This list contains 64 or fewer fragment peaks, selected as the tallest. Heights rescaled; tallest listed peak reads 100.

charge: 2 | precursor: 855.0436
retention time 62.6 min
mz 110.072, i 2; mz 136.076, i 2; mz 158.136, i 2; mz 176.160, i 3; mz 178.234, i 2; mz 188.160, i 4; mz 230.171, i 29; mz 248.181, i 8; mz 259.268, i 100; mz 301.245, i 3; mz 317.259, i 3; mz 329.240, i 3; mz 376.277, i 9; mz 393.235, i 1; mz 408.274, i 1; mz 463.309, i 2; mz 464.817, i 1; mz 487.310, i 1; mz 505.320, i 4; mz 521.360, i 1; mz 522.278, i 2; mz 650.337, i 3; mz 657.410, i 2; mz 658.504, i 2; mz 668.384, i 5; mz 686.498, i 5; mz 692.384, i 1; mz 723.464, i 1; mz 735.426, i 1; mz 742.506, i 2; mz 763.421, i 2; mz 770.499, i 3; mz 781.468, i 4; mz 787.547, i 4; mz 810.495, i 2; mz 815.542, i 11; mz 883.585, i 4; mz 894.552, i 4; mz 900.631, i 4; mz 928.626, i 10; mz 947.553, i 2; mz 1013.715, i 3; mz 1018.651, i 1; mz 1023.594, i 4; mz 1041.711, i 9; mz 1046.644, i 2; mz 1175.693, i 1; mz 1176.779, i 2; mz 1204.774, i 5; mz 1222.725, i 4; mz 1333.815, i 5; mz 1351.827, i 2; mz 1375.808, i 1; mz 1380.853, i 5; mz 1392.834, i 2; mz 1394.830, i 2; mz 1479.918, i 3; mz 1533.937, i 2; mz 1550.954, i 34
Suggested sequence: (tmt)-VK(tmt)ELLYEK(tmt)
Assignment confidence: 99%
Formula: C72[13C]12H140N13[15N]3O20
Monoisotopic mass: 1708.0743 Da
Precursor mass error: -1.0 ppm
Matched intensity: 40%
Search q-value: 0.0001
Protein: Aerobic glycerol-3-phosphate dehydrogenase (glpD, P18158)
Residues: 197-204
Species: Bacillus subtilis
Measured neutral mass: 1708.073 Da
Residues the ladder does not order: none
Identified fragments:
m/z 230.171: tag ion
m/z 815.542: b3
m/z 928.626: b4
m/z 376.277: y1
m/z 1041.711: b5
m/z 1380.853: y7
m/z 1204.774: b6
m/z 668.384: y3
m/z 686.498: b2
m/z 1333.815: b7
m/z 900.631: a4
m/z 894.552: y5
m/z 505.320: y2
m/z 781.468: y4
m/z 1023.594: y6
m/z 787.547: a3
m/z 329.240: b1
m/z 1013.715: a5
m/z 301.245: a1
m/z 1176.779: a6
m/z 658.504: a2
m/z 136.076: Imm-Y
m/z 487.310: y2-H2O
m/z 464.817: b4²⁺
m/z 521.360: b5²⁺
Another precursor seems to contribute: (tmt)-YEQIHSFLSK(tmt) (2+, m/z 855.48): y2 463.309, b2 522.278, b3 650.337, y4 723.464, b4 763.421, y5 810.495, y6 947.553

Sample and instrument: Species of origin: Bacillus subtilis PY79. Spores lysed in 8 M urea, reduced with TCEP, alkylated with chloroacetamide, digested with LysC and trypsin, C18 desalted, TMT10plex labelled, high-pH reversed-phase fractionated into 8 fractions; nano-UPLC C18 with Orbitrap Fusion Lumos HCD data-dependent acquisition. Proteins were cut into peptides with trypsin.